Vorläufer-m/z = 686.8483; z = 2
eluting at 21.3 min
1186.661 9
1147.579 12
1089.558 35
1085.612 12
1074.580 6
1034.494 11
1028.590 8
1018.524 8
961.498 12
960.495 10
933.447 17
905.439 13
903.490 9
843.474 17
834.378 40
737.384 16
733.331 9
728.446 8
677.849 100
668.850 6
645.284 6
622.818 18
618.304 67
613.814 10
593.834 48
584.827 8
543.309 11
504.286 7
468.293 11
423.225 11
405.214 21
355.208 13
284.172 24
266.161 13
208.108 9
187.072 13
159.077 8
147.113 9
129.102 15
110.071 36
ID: QPLTVTDPNMTR
Conf.: 99%
Modified residues: none
Chemical formula: C57H97N17O20S
Calculated monoisotopic mass: 1371.6816 Da
Share of listed intensity explained: 45%
Cleavages seen: 7 of 11
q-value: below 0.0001
Protein match: UDP-glucose 4-epimerase (Celly_2633, F0R9V5)
Protein positions: 186-197
Protein's organism: Cellulophaga lytica
Residues the ladder does not order: P8-R12
Peaks accounted for: b2-H2O 208.108, b4-NH3 423.225, y11-H2O 2+ 613.814, y5 618.304, y11 2+ 622.818, precursor-H2O 2+ 677.849, y6 733.331, b7-H2O 737.384, y7 834.378, y8 933.447, y9 1034.494, y10 1147.579

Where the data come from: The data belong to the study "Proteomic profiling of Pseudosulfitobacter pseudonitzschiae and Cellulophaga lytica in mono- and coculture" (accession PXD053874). The study covers Cellulophaga lytica and Pseudosulfitobacter pseudonitzschiae. Recorded for this sample: material: cells from agar colonies; medium: RMAR agar (1.2% agar). Digestion enzyme: trypsin. Run on Orbitrap Exploris 480, fragmented with HCD.